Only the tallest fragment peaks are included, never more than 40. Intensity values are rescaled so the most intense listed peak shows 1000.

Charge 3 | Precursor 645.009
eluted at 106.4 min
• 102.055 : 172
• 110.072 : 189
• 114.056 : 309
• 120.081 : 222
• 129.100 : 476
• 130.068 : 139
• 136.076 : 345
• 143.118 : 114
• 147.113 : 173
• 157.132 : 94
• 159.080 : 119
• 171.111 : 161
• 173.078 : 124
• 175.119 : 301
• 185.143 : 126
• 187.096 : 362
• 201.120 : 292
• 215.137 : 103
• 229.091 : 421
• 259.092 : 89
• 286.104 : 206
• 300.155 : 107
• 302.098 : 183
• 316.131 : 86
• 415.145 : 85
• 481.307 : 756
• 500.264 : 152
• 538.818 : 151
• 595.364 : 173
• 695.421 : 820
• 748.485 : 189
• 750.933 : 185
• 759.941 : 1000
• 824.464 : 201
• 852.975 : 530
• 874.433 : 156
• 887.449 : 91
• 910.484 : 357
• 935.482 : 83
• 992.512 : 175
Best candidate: (+42.01)-ADGEEVTLDGRPLHLLR
ID confidence: almost certain, 99%
Modified residues: acetylation on the N-terminus | Molecular formula: C83H137N25O28 | Monoisotopic mass: 1932.0065 Da | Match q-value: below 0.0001 | From protein: Apoptotic chromatin condensation inducer 1 (ACIN1, A0A8V0XM45) | Protein's organism: Gallus gallus | Measured neutral mass: 1932.005 Da | Order not shown by the fragments: V6-T7, G10-R11, P12-L16
Fragment annotation:
102.055	E immonium
110.072	H immonium
114.056	b1+
175.119	y1+
259.092	int. EE
286.104	b3+
302.098	int. DGE
415.145	b4+
481.307	y8++
538.818	y9++
595.364	y10++
695.421	y12++
748.485	y6+
750.933	y13-H2O++
759.941	y13++
824.464	y14++
852.975	y15++
910.484	y16++

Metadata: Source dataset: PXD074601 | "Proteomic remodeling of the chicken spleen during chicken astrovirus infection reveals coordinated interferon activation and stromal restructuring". The sample originates from Gallus gallus. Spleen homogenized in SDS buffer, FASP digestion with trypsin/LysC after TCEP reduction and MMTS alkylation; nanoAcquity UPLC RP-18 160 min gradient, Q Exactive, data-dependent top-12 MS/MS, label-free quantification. Recorded for this sample: strain: specific-pathogen-free White Leghorn; material: spleen; time: 4 days post-infection. The protease used was trypsin. Instrument used: Q Exactive.